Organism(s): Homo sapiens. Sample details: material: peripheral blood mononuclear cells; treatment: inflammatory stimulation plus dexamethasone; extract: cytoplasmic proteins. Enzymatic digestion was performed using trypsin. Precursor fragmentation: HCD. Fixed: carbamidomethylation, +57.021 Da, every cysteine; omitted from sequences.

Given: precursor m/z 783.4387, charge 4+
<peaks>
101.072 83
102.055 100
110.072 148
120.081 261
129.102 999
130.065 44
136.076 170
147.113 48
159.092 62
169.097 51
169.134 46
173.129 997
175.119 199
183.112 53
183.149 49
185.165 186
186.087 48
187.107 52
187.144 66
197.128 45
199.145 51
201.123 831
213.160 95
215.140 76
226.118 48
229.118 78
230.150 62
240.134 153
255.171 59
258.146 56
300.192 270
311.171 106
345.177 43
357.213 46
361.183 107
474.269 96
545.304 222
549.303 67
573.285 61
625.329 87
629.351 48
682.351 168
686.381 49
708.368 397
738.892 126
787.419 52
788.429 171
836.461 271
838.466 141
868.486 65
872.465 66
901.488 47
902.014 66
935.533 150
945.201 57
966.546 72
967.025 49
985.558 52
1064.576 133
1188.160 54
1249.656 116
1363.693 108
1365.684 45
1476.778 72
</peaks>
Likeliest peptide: SLVLDTKDLTIEKVVINGQEVKYALGER 99%
Mods: none; Calculated monoisotopic mass: 3129.7285 Da; Precursor error: -0.9 ppm; Backbone bonds with an ion: 19 of 27; Organism: Homo sapiens; Stretches of unproven order: S1-L2, L4-D5, K7-D8, T10-E12, K13-V14, G18-Q19, G26-E27
Assignments: {"a2": 173.129, "b2": 201.123, "y6": 708.368, "y7": 836.461, "b3": 300.192, "y5": 545.304, "y1": 175.119, "LV-CO internal": 185.165, "y14++": 788.429, "immonium Y": 136.076, "y12++": 682.351, "EK-H2O internal": 240.134, "y8": 935.533, "y9": 1064.576, "y13++": 738.892, "y11": 1249.656, "y12": 1363.693, "y3": 361.183, "immonium E": 102.055, "y4": 474.269, "LV internal": 213.160, "y11++": 625.329, "immonium Q": 101.072, "LD internal": 229.118, "LT internal": 215.140, "y13": 1476.778, "b8": 872.465, "LT-CO internal": 187.144, "y16++": 902.014, "y23+++": 868.486, "TK internal": 230.150, "EK internal": 258.146, "b2-H2O": 183.112, "b9": 985.558, "VV internal": 199.145, "GQ internal": 186.087, "b6": 629.351, "KDL internal": 357.213, "LT-H2O internal": 197.128, "DTK internal": 345.177}